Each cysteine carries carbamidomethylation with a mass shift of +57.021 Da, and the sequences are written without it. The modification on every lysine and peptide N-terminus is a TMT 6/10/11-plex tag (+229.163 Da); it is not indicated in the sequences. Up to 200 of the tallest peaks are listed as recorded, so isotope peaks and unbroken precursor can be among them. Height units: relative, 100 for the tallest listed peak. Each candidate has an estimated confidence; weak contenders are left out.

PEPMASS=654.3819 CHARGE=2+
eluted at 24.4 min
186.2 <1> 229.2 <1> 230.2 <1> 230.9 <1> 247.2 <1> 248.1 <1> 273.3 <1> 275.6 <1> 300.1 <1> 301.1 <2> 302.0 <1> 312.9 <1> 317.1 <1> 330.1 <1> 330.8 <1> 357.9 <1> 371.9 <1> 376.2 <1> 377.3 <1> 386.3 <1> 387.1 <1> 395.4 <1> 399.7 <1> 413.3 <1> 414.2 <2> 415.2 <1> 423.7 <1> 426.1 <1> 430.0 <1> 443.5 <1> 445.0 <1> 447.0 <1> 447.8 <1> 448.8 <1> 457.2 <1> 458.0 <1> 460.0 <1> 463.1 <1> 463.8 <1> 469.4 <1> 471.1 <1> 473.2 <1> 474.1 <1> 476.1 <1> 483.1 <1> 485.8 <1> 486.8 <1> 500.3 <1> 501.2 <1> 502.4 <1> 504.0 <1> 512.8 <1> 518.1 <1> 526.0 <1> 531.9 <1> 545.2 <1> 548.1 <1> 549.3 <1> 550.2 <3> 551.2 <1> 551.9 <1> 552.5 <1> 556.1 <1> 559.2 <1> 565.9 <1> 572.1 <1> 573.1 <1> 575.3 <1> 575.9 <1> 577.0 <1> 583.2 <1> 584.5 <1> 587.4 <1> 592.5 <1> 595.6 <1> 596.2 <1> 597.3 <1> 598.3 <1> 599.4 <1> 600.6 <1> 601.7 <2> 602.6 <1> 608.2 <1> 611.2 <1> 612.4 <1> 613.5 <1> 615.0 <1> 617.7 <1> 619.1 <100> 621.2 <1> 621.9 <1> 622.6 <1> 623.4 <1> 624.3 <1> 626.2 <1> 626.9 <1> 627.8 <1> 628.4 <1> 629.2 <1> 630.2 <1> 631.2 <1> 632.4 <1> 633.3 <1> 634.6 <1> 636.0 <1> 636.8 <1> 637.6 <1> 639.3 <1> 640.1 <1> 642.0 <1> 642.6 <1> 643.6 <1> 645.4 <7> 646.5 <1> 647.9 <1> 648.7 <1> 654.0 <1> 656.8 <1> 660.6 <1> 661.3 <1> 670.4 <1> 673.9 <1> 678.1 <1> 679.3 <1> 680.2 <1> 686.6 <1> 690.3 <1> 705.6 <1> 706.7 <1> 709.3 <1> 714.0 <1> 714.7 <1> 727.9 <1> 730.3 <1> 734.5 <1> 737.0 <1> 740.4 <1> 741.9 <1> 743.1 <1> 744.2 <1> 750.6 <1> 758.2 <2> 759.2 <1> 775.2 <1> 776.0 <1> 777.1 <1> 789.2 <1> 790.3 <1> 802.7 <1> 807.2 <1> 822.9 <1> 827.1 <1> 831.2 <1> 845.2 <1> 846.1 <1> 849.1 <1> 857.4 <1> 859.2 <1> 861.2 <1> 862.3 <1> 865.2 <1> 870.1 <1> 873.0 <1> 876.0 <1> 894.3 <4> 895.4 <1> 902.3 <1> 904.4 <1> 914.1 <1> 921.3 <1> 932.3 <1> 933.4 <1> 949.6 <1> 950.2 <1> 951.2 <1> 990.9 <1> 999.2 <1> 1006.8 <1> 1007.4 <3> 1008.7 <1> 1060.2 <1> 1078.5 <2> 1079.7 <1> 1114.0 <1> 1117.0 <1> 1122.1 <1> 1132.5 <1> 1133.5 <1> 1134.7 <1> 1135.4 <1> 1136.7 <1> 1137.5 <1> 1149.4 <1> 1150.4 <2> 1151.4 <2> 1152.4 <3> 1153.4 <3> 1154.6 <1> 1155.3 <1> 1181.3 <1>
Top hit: ALSQESSK (good)
Modified residues: only the fixed ones; Formula: C50[13C]8H100N12[15N]2O19; Calculated mass: 1306.7498 Da; Mass error: -0.4 ppm; Explained intensity: 13%; Bonds covered: 3 of 7; Source protein: TGF-beta-activated kinase 1 and MAP3K7-binding protein 3 (Tab3, Q571K4); Protein positions: 45-52; Protein's organism: Mus musculus
Peak annotations: y3 550.2 | y6 894.3 | y7 1007.4 | b2 414.2 | b5 758.2 | precursor-H2O++ 645.4 | b2 iso1 415.2 | y3 iso1 551.2 | b5 iso1 759.2 | y6 iso1 895.4

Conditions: The sample comes from Mus musculus. Cleaved with trypsin. How were the ions fragmented? By CID. The fragment scans are low resolution (about ±0.5 m/z).